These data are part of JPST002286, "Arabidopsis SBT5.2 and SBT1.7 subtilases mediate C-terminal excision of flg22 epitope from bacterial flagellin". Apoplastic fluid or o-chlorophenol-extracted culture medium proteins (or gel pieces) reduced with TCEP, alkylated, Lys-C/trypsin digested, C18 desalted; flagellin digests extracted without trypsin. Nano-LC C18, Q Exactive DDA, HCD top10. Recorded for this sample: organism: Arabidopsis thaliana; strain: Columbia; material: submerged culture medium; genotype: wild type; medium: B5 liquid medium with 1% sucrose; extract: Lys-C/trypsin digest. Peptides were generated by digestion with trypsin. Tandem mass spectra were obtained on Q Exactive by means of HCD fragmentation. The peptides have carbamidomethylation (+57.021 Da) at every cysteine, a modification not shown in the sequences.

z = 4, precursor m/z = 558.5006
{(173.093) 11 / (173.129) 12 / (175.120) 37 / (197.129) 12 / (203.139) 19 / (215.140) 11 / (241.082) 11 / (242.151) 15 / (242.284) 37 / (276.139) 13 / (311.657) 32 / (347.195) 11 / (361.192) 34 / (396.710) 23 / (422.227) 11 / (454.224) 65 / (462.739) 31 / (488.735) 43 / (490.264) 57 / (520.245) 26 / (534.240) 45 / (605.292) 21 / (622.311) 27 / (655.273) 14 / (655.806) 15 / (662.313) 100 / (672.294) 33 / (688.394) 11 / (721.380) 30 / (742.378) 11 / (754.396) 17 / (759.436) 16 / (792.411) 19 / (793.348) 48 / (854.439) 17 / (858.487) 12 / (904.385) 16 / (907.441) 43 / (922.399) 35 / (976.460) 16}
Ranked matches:
#1 RQHEAVADCLEEMGDTVDR 99%
Modified residues: only the fixed ones
Elemental formula: C88H143N29O35S2
Precursor error: -0.4 ppm
Explained intensity: 64%
Bond coverage: 13 of 18
Neutral mass: 2229.973 Da
Order not shown by the fragments: R1-H3, L10-E11, T16-D18
Fragment annotation:
* 175.120 = y1
* 242.151 = int. AVA
* 276.139 = b4++
* 311.657 = b5++
* 361.192 = b6++
* 396.710 = b7++
* 422.227 = b3
* 454.224 = b8++
* 490.264 = y4
* 534.240 = b9++
* 605.292 = y5
* 622.311 = b5
* 662.313 = y6
* 721.380 = b6
* 792.411 = b7
* 793.348 = y7
* 904.385 = y8-H2O
* 907.441 = b8
* 922.399 = y8